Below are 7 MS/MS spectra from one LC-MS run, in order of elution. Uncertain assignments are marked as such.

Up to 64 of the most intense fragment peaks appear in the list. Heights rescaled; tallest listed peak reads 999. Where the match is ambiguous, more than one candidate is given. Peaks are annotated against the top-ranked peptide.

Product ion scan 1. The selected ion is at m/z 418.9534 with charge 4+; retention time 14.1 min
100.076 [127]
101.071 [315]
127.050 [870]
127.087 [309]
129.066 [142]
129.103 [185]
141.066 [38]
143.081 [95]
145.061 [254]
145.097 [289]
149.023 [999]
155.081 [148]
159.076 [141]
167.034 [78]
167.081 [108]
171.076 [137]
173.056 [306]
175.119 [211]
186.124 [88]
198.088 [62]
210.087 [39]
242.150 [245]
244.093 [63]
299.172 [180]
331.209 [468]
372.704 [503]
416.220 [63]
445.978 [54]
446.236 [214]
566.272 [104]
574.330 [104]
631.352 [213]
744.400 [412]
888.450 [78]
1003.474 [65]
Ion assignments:
| m/z | ion |
|---|---|
| 145.061 | a2 |
| 173.056 | b2 |
| 175.119 | y1 |
| 244.093 | b3 |
| 299.172 | internal-GP[Oxidation]K |
| 331.209 | y3 |
| 372.704 | y7^2 |
| 416.220 | y8^2 |
| 446.236 | y4 |
| 566.272 | y12^2 |
| 574.330 | y5 |
| 631.352 | y6 |
| 744.400 | y7 |
| 888.450 | y9 |
| 1003.474 | y10 |
Plausible peptides:
* GDAGP[Oxidation]KGADGSP[Oxidation]GKDGVR | 70%

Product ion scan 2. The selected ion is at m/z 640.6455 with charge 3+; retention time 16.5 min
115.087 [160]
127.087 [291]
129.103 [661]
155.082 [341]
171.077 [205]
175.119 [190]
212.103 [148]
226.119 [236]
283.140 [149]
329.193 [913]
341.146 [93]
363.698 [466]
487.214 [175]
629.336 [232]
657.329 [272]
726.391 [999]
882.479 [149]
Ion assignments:
| m/z | ion |
|---|---|
| 127.087 | internal-PG-CO |
| 155.082 | internal-PG |
| 171.077 | b4-NH3^2 |
| 175.119 | y1 |
| 212.103 | internal-PGG |
| 226.119 | internal-PGA |
| 283.140 | b3-H2O |
| 329.193 | y3 |
| 341.146 | b4-NH3 |
| 363.698 | y7^2 |
| 487.214 | b5 |
| 629.336 | y6 |
| 726.391 | y7 |
| 882.479 | y9 |
Plausible peptides:
* GDKGEPGGPGADGVPGKDGPR | 90%

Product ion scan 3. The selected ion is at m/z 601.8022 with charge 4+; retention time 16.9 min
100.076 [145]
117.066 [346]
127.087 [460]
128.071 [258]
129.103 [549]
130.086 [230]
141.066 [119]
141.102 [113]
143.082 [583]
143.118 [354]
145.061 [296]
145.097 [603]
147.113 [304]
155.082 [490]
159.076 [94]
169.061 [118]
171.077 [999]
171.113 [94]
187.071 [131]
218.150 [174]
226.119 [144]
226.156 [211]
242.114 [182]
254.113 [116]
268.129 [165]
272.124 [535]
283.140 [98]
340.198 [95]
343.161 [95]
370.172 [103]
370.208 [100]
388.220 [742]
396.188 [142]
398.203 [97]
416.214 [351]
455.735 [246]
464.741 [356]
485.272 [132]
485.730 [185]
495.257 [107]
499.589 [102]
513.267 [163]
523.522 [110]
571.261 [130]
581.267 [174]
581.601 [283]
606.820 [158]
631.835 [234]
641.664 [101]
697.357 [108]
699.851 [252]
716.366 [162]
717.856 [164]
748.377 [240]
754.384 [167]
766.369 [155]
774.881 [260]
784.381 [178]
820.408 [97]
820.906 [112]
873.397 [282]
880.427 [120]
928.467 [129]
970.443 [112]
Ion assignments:
| m/z | ion |
|---|---|
| 117.066 | a2 |
| 129.103 | y1-H2O |
| 130.086 | y1-NH3 |
| 145.061 | b2 |
| 147.113 | y1 |
| 218.150 | y2 |
| 226.119 | internal-GPA |
| 242.114 | internal-GSP |
| 268.129 | internal-P[Oxidation]GP |
| 283.140 | internal-GPAG |
| 340.198 | internal-GPKG |
| 370.208 | y4-H2O |
| 388.220 | y4 |
| 396.188 | internal-P[Oxidation]GPAG |
| 455.735 | y10-H2O^2 |
| 464.741 | y10^2 |
| 606.820 | y13^2 |
| 697.357 | y23^3 |
| 699.851 | y15^2 |
| 716.366 | y24^3 |
| 748.377 | y16^2 |
| 820.408 | y18^2 |
| 820.906 | y18^2 13C |
| 928.467 | y10 |
Plausible peptides:
* GSP[Oxidation]GPAGPKGSPGEAGRP[Oxidation]GEAGLP[Oxidation]GAK | 30%

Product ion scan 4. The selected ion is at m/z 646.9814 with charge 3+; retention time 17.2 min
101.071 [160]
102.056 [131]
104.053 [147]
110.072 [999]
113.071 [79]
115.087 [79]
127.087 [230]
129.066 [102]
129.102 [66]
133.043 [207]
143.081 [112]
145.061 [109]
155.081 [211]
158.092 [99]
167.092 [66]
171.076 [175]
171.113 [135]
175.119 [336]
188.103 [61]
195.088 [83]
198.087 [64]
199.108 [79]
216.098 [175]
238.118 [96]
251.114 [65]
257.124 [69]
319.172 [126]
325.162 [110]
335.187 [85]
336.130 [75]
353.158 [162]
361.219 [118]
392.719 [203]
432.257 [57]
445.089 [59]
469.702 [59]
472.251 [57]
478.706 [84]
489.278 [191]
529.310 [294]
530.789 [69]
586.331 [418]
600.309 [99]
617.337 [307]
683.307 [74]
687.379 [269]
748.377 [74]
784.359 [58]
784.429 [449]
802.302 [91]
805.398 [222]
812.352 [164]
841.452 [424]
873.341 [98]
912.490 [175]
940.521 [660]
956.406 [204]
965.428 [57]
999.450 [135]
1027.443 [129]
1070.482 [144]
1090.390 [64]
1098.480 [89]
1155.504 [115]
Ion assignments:
| m/z | ion |
|---|---|
| 102.056 | Imm-E |
| 158.092 | y1-NH3 |
| 175.119 | y1 |
| 198.087 | internal-SGA-H2O |
| 216.098 | internal-SGA |
| 257.124 | b5^2 |
| 319.172 | y3 |
| 325.162 | b3-H2O |
| 335.187 | y7-H2O^2 |
| 392.719 | y8^2 |
| 432.257 | y4 |
| 469.702 | b10-H2O^2 |
| 478.706 | b10^2 |
| 529.310 | y5 |
| 586.331 | y6 |
| 683.307 | b7 |
| 687.379 | y7 |
| 784.359 | a8 |
| 784.429 | y8 |
| 812.352 | b8 |
| 841.452 | y9 |
| 912.490 | y10 |
| 956.406 | b10 |
| 999.450 | a11 |
| 1027.443 | b11 |
| 1070.482 | a12 |
| 1098.480 | b12 |
| 1155.504 | b13 |
Plausible peptides:
* GERGP[Oxidation]P[Oxidation]GESGAAGPTGPIGSR | 70%

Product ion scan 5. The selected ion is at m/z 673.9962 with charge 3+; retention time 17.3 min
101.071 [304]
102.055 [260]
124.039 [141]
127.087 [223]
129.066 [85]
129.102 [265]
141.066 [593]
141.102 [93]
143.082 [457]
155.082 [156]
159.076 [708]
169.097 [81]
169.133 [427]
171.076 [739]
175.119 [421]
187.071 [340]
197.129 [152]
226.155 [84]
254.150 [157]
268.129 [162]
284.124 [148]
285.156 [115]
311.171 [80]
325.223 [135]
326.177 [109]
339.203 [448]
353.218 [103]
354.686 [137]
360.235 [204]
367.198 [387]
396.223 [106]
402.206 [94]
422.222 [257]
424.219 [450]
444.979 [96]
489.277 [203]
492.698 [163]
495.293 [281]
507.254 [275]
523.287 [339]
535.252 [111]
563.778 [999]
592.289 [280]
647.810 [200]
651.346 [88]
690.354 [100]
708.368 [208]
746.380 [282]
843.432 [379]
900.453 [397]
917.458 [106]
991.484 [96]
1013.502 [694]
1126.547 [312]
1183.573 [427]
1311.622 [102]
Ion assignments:
| m/z | ion |
|---|---|
| 101.071 | Imm-Q |
| 102.055 | Imm-E |
| 127.087 | internal-GP-CO |
| 129.066 | internal-AG |
| 141.102 | internal-PA-CO |
| 143.082 | internal-P[Oxidation]G-CO |
| 155.082 | internal-GP |
| 159.076 | a2 |
| 169.097 | internal-PA |
| 169.133 | internal-PV-CO |
| 171.076 | internal-P[Oxidation]G |
| 175.119 | y1 |
| 187.071 | b2 |
| 197.129 | internal-PV |
| 254.150 | internal-GPV |
| 268.129 | internal-P[Oxidation]GP |
| 284.124 | internal-GP[Oxidation]P[Oxidation] |
| 285.156 | internal-GVQ |
| 311.171 | internal-GPVG |
| 353.218 | internal-PVGV |
| 360.235 | y3 |
| 367.198 | internal-P[Oxidation]GPV |
| 422.222 | y8^2 |
| 424.219 | internal-P[Oxidation]GPVG |
| 489.277 | y4 |
| 507.254 | y10^2 |
| 523.287 | internal-P[Oxidation]GPVGV |
| 535.252 | b6-H2O |
| 563.778 | y11^2 |
| 592.289 | y12^2 |
| 647.810 | y13-NH3^2 |
| 746.380 | y7 |
| 843.432 | y8 |
| 900.453 | y9 |
| 917.458 | y19^2 |
| 1013.502 | y10 |
| 1126.547 | y11 |
| 1183.573 | y12 |
| 1311.622 | y13 |
Plausible peptides:
* GEP[Oxidation]GPVGVQGP[Oxidation]P[Oxidation]GPAGEEGKR | 60%
* GEPGP[Oxidation]VGVQGP[Oxidation]P[Oxidation]GPAGEEGKR | 15%
Positional isomers that this scan does not fully resolve.

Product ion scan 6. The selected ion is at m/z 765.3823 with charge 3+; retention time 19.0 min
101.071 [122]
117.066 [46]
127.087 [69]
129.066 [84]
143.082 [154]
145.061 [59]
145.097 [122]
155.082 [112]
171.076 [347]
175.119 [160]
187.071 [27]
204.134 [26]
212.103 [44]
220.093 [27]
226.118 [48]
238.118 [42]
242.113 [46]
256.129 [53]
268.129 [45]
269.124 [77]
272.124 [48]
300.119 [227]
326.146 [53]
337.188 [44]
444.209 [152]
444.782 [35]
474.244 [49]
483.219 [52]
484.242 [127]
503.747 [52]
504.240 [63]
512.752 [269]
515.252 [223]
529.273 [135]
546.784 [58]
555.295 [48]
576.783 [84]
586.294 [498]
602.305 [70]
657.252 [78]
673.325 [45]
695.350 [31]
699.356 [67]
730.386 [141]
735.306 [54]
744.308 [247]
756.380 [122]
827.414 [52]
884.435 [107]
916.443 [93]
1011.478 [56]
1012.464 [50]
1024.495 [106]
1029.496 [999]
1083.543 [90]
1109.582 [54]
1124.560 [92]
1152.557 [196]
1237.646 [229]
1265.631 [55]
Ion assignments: none
Plausible peptides: unknown

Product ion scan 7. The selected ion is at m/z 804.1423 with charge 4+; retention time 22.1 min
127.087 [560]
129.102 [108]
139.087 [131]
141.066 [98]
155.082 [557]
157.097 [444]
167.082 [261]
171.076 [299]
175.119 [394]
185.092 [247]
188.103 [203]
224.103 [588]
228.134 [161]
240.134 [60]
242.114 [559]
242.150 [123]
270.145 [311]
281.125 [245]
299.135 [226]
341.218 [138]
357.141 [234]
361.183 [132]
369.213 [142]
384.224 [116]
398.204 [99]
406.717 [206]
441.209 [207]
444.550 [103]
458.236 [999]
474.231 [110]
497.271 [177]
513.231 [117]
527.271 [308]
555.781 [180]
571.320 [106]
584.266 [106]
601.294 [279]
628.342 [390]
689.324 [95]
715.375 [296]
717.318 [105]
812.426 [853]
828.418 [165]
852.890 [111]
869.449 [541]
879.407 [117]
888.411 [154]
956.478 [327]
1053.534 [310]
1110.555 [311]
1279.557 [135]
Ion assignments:
| m/z | ion |
|---|---|
| 127.087 | a2 |
| 129.102 | internal-GV-CO |
| 155.082 | b2 |
| 157.097 | internal-GV |
| 167.082 | internal-PS-H2O |
| 171.076 | internal-GP[Oxidation] |
| 175.119 | y1 |
| 185.092 | internal-PS |
| 224.103 | b3-H2O |
| 228.134 | internal-VGA |
| 242.114 | b3 |
| 270.145 | internal-P[Oxidation]GV |
| 281.125 | b4-H2O |
| 299.135 | b4 |
| 357.141 | internal-GEP[Oxidation]G |
| 361.183 | y3 |
| 369.213 | internal-P[Oxidation]GVV |
| 398.204 | y8-NH3^2 |
| 406.717 | y8^2 |
| 441.209 | y4-NH3 |
| 458.236 | y4 |
| 497.271 | internal-P[Oxidation]GVVGA |
| 527.271 | y11^2 |
| 555.781 | y12^2 |
| 571.320 | y5 |
| 628.342 | y6 |
| 715.375 | y7 |
| 812.426 | y8 |
| 852.890 | b19^2 |
| 869.449 | y9 |
| 879.407 | b20-H2O^2 |
| 888.411 | b20^2 |
| 956.478 | y10 |
| 1053.534 | y11 |
| 1110.555 | y12 |
| 1279.557 | b14 |
Plausible peptides:
* GPSGP[Oxidation]P[Oxidation]GPDGNKGEP[Oxidation]GVVGAVGTAGPSGPSGLPGER | 15%
* GPSGPP[Oxidation]GP[Oxidation]DGNKGEP[Oxidation]GVVGAVGTAGPSGPSGLPGER | 15%
Positional isomers that this scan does not fully resolve.

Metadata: Organism: Homo sapiens. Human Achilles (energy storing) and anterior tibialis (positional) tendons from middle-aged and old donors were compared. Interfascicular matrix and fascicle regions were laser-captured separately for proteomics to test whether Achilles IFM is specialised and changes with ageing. Recorded for this sample: material: Achilles tendon; extract: fascicle (laser capture). Peptides were generated by digestion with trypsin. Instrument: Q Exactive.